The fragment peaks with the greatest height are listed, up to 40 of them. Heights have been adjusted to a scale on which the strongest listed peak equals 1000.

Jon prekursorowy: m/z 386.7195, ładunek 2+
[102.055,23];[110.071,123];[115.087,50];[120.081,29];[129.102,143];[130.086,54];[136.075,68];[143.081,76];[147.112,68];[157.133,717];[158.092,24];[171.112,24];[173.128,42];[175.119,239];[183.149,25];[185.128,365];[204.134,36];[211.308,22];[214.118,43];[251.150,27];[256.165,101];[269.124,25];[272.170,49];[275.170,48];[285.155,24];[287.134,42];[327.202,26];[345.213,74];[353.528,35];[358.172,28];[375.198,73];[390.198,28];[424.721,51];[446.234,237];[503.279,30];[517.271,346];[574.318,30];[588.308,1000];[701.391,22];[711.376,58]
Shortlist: {"ALAAAAER": 0.99}
PTMs: none
Cleavages seen: 6 of 7
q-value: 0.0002
Measured neutral mass: 771.424 Da
Matched peaks: y1 +R at 175.119, y3 +AE at 375.198, y4 +A at 446.234, y5 +A at 517.271, y6 +A at 588.308, y7 +L at 701.391, b2 +AL at 185.128, b3 +A at 256.165, b4 +A at 327.202, y1-NH3 at 158.092, y2-NH3 at 287.134, y3-NH3 at 358.172, a2 at 157.133, internal AA-CO at 115.087, internal AA at 143.081, internal AAA at 214.118, internal AAAA at 285.155, immonium E at 102.055

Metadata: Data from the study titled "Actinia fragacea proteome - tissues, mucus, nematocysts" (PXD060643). Taxon: Actinia fragacea. The sample: material: nematocysts; extract: SDT buffer protein extract, trypsin digest. Proteins were proteolysed with trypsin. The mass spectrometer was Q Exactive HF.